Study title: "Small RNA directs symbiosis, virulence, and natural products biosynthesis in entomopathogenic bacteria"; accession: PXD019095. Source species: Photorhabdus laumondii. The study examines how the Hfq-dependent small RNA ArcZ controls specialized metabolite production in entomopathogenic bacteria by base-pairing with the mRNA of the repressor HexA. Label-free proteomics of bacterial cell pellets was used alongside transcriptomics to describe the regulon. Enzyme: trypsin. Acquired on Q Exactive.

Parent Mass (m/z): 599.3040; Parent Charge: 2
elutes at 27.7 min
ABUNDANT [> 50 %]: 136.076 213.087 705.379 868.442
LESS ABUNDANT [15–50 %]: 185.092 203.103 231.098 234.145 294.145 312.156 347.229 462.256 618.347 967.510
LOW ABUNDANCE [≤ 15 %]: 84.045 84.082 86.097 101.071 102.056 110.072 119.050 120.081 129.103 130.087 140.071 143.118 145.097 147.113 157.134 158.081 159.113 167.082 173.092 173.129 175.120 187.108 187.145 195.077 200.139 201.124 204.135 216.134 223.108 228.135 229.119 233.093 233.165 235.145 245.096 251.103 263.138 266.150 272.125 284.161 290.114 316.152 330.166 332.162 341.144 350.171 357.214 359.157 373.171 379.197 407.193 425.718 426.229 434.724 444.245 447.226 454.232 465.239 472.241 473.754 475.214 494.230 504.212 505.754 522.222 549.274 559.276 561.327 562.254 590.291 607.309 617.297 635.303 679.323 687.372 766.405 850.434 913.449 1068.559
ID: ETVYSGVDLSK
Assignment confidence: very strong
Modifications: none
Chemical formula: C52H84N12O20
Calculated monoisotopic mass: 1196.5925 Da
Mass error: +0.8 ppm
Cleavages seen: 10 of 10
Source protein: DUF3383 family protein (GPY51_13675, A0A6L9JKJ2)
Protein's organism: Photorhabdus laumondii
Neutral mass: 1196.593 Da
Order taken from the database: none
Peak labels: 84.045 (imm(E-H2O)) | 84.082 (imm(K-NH3)) | 86.097 (imm(L/I)) | 102.056 (a1) | 129.103 (y1-H2O) | 130.087 (y1-NH3) | 136.076 (imm(Y)) | 147.113 (y1) | 173.129 (int TV-CO) | 201.124 (int TV) | 203.103 (a2) | 213.087 (b2-H2O) | 216.134 (y2-H2O) | 223.108 (int YS-CO) | 229.119 (int DL) | 231.098 (b2) | 233.093 (int YS-H2O) | 234.145 (y2) | 235.145 (int VY-CO) | 251.103 (int YS) | 263.138 (int VY) | 272.125 (int GVD) | 312.156 (b3-H2O) | 316.152 (int DLS) | 330.166 (b3) | 332.162 (int VYS-H2O) | 347.229 (y3) | 350.171 (int VYS) | 359.157 (int SGVD) | 407.193 (int VYSG) | 425.718 (y8-H2O++) | 434.724 (y8++) | 444.245 (y4-H2O) | 462.256 (y4) | 561.327 (y5) | 562.254 (b5-H2O) | 618.347 (y6) | 687.372 (y7-H2O) | 705.379 (y7) | 850.434 (y8-H2O) | 868.442 (y8) | 967.510 (y9) | 1068.559 (y10)